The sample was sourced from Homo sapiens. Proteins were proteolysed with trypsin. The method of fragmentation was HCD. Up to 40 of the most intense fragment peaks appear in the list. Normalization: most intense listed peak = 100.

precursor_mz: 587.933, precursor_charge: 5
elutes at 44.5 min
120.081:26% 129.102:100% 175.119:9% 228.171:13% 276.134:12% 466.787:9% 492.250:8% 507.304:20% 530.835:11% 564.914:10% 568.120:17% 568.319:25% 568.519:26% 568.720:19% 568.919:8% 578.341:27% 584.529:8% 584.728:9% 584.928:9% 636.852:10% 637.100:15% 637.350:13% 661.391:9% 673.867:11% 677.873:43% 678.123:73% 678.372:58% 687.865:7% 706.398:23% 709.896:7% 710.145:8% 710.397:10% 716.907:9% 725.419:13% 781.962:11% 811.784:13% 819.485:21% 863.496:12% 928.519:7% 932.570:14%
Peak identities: 120.081 [imm. F], 175.119 [y1], 228.171 [b2], 276.134 [internal FQ], 466.787 [y8 2+], 507.304 [y4], 530.835 [y9 2+], 568.120 [y23 5+], 568.319 [y23 5+ M+1], 568.519 [y23 5+ M+2], 568.720 [y23 5+ M+3], 578.341 [y5], 584.529 [precursor-NH3 5+], 584.728 [precursor-NH3 5+ M+1], 584.928 [precursor-NH3 5+ M+2], 661.391 [y11 2+], 706.398 [y6], 716.907 [y12-NH3 2+], 725.419 [y12 2+], 781.962 [y13 2+], 811.784 [y20 3+], 819.485 [y7], 863.496 [y14 2+], 932.570 [y8]
What it could be: {"VKFQAKLEHEYIQNFKILQAGFKR": "99%"}
Monoisotopic mass: 2934.6232 Da
Matched intensity: 48%
Bond coverage: 14 of 23
Taxon: Homo sapiens
Precursor neutral mass: 2934.629 Da